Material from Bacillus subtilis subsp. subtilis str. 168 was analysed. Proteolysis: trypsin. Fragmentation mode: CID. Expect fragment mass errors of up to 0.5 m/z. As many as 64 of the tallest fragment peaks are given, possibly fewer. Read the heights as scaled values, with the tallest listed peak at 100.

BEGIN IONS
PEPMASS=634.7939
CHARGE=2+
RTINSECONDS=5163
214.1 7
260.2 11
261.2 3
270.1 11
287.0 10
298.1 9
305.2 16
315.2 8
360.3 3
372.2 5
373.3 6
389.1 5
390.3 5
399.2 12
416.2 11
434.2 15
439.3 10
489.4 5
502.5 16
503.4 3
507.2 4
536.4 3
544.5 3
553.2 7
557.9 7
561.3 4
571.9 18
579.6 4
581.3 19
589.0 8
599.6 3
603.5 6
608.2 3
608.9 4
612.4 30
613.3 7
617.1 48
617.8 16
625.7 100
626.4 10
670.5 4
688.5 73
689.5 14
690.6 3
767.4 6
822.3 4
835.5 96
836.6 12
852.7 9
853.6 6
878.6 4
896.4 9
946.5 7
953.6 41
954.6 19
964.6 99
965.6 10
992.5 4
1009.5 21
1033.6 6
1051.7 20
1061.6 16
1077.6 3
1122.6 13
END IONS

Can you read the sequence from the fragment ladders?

The 2+ precursor ion, m/z 634.7939, has neutral mass 1267.573 Da.

y ions, from the C-terminus, starting at water plus a proton (19.018):
y2 260.2: +241.2 = a mass that would fit K/Q + L/I
y3 373.3: +113.1 = L/I
y4 502.5: +129.2 = E
y? 688.5: +186.0 = a mass that would fit W, or A + D, or E + G, or S + V
y? 835.5: +147.0 = F
y? 964.6: +129.1 = E
y? 1051.7: +87.1 = S
Final y -> MH+: 216.9 = C(+57.02) with the terminal +57.02

Take a proton (1.007) as the start and read the b series from the N-terminus:
b? 305.2: +304.2 = residues not identified by this step
b? 434.2: +129.0 = E
b? 581.3: +147.1 = F
b? 767.4: +186.1 = a mass that would fit W, or A + D, or E + G, or S + V
b? 896.4: +129.0 = E
b? 1009.5: +113.1 = L/I
b? 1122.6: +113.1 = L/I
Spacing between the final b ion and MH+ minus water: 128.0 = K/Q

That gives [+57.0215]-C[+57.0215]SEF[gap 186.1]ELL(K/Q); these steps do not settle the rest. Mass does not tell L from I, so L stands for either.

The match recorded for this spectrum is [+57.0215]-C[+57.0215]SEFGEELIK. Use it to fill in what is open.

The gap of 186.1 is GE, calculated 186.064.
Total: 1267.575 Da calculated, 1267.573 Da from the precursor.

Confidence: 90%
Peak annotations: 260.2 is y2, 287.0 is b2-H2O, 305.2 is b2, 373.3 is y3, 416.2 is b3-H2O, 434.2 is b3, 502.5 is y4, 503.4 is y4 M+1, 553.2 is a4, 581.3 is b4, 625.7 is precursor-H2O^2+, 670.5 is y6-H2O, 688.5 is y6, 689.5 is y6 M+1, 767.4 is b6, 835.5 is y7, 836.6 is y7 M+1, 896.4 is b7, 946.5 is y8-H2O, 964.6 is y8, 965.6 is y8 M+1, 992.5 is b8-NH3, 1009.5 is b8, 1033.6 is y9-H2O, 1051.7 is y9, 1122.6 is b9